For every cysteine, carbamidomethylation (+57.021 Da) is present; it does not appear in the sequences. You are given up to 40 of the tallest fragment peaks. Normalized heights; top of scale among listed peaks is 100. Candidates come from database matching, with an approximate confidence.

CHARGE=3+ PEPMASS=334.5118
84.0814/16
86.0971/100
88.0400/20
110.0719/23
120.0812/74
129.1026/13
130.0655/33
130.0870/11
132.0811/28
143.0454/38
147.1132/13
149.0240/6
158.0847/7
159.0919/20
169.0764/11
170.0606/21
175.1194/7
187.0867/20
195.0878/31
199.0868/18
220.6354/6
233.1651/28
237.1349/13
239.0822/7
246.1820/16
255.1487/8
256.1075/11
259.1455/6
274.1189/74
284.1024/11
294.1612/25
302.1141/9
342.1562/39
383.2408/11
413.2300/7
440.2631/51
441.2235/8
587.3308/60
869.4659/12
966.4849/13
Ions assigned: imm(K-NH3) (84.0814), imm(L/I) (86.0971), a1 (88.0400), imm(H) (110.0719), imm(F) (120.0812), y1-H2O (129.1026), y1-NH3 (130.0870), y1 (147.1132), imm(W) (159.0919), GH internal (195.0878), y4++ (220.6354), HV internal (237.1349), y2 (246.1820), a2 (274.1189), b2-H2O (284.1024), b2 (302.1141), FGH internal (342.1562), y3 (383.2408), y4 (440.2631), FGHV internal (441.2235), y5 (587.3308), y7-NH3 (869.4659)
Best candidate: DWLFGHVK (confidence 99%)
Modified residues: none
Chemical formula: C49H68N12O11
Calculated mass: 1000.5131 Da
Precursor mass error: +0.5 ppm
Intensity explained: 68%
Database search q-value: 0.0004
From protein: Lccl domain-containing protein (SMACR_05177, A0A8S8ZSJ7)
Residues: 101-108
Protein's organism: Sordaria macrospora
Measured neutral mass: 1000.514 Da

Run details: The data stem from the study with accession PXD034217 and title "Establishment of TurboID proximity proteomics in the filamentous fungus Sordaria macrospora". The sample derives from Sordaria macrospora. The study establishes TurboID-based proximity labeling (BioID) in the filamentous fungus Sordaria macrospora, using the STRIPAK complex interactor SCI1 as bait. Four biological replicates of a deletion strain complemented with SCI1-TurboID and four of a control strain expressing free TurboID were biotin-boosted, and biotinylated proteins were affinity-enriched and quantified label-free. Sample conditions: material: mycelium; medium: Sordaria Westergaard's medium with 50 nM biotin and 40 mg/L arginine; time: 4 days growth; treatment: biotin boost 10 µM, 30 min; extract: biotin affinity purification (Strep-Tactin). The proteins had been digested by trypsin. Instrument for these spectra: Q Exactive HF. Fragments with a clear isotope pattern were recalculated as singly charged ions.